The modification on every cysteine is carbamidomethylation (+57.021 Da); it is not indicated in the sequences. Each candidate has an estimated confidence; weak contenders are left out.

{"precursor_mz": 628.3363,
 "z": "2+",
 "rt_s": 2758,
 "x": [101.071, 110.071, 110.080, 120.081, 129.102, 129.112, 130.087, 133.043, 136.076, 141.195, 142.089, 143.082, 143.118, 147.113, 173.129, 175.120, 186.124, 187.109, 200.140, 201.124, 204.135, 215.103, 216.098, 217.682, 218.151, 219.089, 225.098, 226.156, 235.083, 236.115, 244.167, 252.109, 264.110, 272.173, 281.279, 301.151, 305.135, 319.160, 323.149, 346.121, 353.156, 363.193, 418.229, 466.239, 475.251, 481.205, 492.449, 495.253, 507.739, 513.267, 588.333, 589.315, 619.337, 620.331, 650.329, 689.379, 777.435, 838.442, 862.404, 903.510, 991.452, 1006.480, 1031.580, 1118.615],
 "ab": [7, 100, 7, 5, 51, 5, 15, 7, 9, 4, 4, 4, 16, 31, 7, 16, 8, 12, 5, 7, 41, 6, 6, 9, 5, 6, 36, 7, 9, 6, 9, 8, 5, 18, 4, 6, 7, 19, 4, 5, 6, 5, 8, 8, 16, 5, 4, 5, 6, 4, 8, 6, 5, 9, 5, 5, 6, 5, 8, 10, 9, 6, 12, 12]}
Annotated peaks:
| m/z | ion |
|---|---|
| 147.113 | y1 |
| 204.135 | y2 |
| 319.160 | y3 |
| 418.229 | y4 |
| 475.251 | y5 |
| 588.333 | y6 |
| 689.379 | y7 |
| 903.510 | y9 |
| 1031.580 | y10 |
| 1118.615 | y11 |
| 225.098 | b2 |
| 353.156 | b3 |
| 466.239 | b4 |
| 838.442 | b8 |
| 129.102 | y1-H2O |
| 130.087 | y1-NH3 |
| 186.124 | y2-H2O |
| 187.109 | y2-NH3 |
| 301.151 | y3-H2O |
| 650.329 | b6-H2O |
| 619.337 | prec-H2O 2+ |
| 215.103 | int(VD) |
| 216.098 | int(SQ) |
| 101.071 | Imm-Q |
| 110.071 | Imm-H |
Suggested sequence: HSQLTTLGVDGK, 0.99
Formula: C53H90N16O19 | Bond coverage: 11 of 11 | From protein: Apolipoprotein M (APOM, O95445) | Position in protein: 26-37 | Protein's organism: Homo sapiens | Termini: one end was not made by the enzyme | Order not fixed by the main ion series: none

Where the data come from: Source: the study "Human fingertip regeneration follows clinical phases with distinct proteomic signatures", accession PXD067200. Taxon: Homo sapiens. Sample conditions: material: wound fluid; clinical group: fingertip amputation wound; treatment: silicone finger cap. Digested with trypsin. The instrument was Q Exactive HF.